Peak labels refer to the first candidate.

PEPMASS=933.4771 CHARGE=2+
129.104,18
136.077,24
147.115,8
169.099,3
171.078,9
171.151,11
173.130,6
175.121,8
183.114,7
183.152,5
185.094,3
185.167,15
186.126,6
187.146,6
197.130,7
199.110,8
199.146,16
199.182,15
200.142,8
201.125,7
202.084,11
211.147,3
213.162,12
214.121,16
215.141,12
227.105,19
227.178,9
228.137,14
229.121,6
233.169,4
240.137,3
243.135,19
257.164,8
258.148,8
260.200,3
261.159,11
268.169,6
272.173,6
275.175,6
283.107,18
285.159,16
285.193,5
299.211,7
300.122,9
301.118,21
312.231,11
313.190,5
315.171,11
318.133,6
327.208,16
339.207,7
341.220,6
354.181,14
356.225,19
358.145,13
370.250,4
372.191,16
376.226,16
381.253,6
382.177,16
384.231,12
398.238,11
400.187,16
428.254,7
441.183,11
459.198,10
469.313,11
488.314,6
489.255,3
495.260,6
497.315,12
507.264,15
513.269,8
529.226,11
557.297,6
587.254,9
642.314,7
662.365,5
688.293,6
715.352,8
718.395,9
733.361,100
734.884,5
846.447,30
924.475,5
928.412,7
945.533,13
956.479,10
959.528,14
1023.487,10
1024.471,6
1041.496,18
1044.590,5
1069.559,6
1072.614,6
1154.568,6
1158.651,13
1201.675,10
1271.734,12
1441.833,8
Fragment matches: none
Rank 1: no reliable match

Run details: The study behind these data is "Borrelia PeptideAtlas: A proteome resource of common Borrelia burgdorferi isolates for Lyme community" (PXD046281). Organism(s): Borreliella burgdorferi.